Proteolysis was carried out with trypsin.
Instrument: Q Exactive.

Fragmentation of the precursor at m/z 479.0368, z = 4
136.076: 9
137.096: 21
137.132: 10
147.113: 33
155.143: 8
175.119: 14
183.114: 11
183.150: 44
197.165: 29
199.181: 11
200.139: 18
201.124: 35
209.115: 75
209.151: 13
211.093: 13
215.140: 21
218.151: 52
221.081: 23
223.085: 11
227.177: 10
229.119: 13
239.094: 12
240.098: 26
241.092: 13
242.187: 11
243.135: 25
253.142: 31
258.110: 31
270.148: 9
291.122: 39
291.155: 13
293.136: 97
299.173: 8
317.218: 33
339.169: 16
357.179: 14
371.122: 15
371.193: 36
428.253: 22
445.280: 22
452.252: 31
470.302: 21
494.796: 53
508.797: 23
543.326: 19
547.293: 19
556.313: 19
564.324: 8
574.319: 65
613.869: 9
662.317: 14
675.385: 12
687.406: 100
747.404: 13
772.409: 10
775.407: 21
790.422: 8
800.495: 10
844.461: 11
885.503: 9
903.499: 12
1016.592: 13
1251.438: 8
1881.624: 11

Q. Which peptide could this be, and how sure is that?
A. KISSMKDLLPILEQVAK, probability 99%

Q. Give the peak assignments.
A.
147.113 y1
200.139 y2-H2O
201.124 y2-NH3
218.151 y2
242.187 b2
299.173 internal-QVA
317.218 y3
339.169 internal-EQV-H2O
357.179 internal-EQV
371.193 internal-LEQ
428.253 y4-NH3
445.280 y4
452.252 b8^2
470.302 internal-KDLL
508.797 b9^2
547.293 b5
556.313 y5-H2O
574.319 y5
613.869 b11^2
675.385 b6
687.406 y6
772.409 b7-H2O
790.422 b7
800.495 y7
885.503 b8-H2O
903.499 b8
1016.592 b9

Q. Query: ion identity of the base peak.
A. What appears at m/z 687.406 is y6, namely the last 6 residues (LEQVAK), charge 1+.